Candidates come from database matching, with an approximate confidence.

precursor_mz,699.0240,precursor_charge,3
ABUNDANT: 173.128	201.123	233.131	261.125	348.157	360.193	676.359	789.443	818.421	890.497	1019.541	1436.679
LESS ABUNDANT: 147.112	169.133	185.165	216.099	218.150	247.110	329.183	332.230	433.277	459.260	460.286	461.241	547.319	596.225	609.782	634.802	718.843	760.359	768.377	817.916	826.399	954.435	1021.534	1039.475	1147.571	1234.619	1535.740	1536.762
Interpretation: TVM[+15.9949]IVVSDSQETIENTK[+57.0215]K (90%)
Modified residues: oxidation on M3 and carbamidomethylation on K17; Formula: C87H151N23O34S; Calculated monoisotopic mass: 2094.0515 Da; Error: -0.6 ppm; Protein: DNA binding HTH domain-containing protein (B9G79_12555, A0A1Z3NA56); Protein positions: 4-21; Observed mass: 2094.050 Da
Assigned peaks:
147.112,y1
332.230,y2
433.277,y3
547.319,y4
676.359,y5
789.443,y6
890.497,y7
1019.541,y8
1234.619,y10
1436.679,y12
718.843,y12^2+
1535.740,y13
768.377,y13^2+
817.916,y14^2+
201.123,b2
348.157,b3
461.241,b4
173.128,a2
216.099,internal SQ
233.131,internal M[+15.9949]I-28
247.110,internal VM[+15.9949]
261.125,internal M[+15.9949]I
360.193,internal VM[+15.9949]I
459.260,internal VM[+15.9949]IV

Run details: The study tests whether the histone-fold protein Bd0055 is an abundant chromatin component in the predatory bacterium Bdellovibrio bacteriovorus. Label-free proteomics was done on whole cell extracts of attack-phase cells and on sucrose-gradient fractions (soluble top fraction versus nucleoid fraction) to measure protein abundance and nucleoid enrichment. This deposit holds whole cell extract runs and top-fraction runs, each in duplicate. Whole cell extracts or sucrose-gradient fractions digested with LysC/trypsin (iST PreOmics kit); nano-LC C18 with DMSO/formic acid gradients; data-dependent positive mode on Q Exactive (HCD) or LTQ Orbitrap Velos (CID); MaxQuant label-free quantification. Sample conditions: organism: Bdellovibrio bacteriovorus; material: cells; extract: whole cell extract; method: Q Exactive, HCD, 120 min gradient. The digesting enzyme was trypsin. Fragmentation used: HCD.